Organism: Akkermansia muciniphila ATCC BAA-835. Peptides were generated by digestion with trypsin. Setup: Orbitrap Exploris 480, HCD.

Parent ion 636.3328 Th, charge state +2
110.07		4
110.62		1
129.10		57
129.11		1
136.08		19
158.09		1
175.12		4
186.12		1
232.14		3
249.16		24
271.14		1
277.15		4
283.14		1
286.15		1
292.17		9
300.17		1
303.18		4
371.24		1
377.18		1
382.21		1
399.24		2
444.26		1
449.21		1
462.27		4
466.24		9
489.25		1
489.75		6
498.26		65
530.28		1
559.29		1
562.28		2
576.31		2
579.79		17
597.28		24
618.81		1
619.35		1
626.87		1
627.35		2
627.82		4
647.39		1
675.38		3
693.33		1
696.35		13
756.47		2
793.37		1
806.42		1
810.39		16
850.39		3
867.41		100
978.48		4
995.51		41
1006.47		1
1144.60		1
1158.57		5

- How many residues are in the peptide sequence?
  11 residues long.

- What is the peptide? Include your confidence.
  LYKGNVMYAGR (99%)

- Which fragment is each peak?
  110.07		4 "unassigned"
110.62		1 "unassigned"
129.10		57 "unassigned"
129.11		1 "unassigned"
136.08		19 "imm(Y)"
158.09		1 "y1-NH3"
175.12		4 "y1"
186.12		1 "int KG"
232.14		3 "y2"
249.16		24 "a2"
271.14		1 "int GNV"
277.15		4 "b2"
283.14		1 "unassigned"
286.15		1 "y3-NH3"
292.17		9 "int YK"
300.17		1 "int KGN"
303.18		4 "y3"
371.24		1 "unassigned"
377.18		1 "unassigned"
382.21		1 "unassigned"
399.24		2 "int KGNV"
444.26		1 "b4-H2O"
449.21		1 "y4-NH3"
462.27		4 "b4"
466.24		9 "y4"
489.25		1 "unassigned"
489.75		6 "y9-NH3++"
498.26		65 "y9++"
530.28		1 "unassigned"
559.29		1 "b5-NH3"
562.28		2 "unassigned"
576.31		2 "b5"
579.79		17 "y10++"
597.28		24 "y5"
618.81		1 "unassigned"
619.35		1 "unassigned"
626.87		1 "unassigned"
627.35		2 "unassigned"
627.82		4 "p-NH3++"
647.39		1 "a6"
675.38		3 "b6"
693.33		1 "unassigned"
696.35		13 "y6"
756.47		2 "unassigned"
793.37		1 "y7-NH3"
806.42		1 "b7"
810.39		16 "y7"
850.39		3 "y8-NH3"
867.41		100 "y8"
978.48		4 "y9-NH3"
995.51		41 "y9"
1006.47		1 "unassigned"
1144.60		1 "unassigned"
1158.57		5 "y10"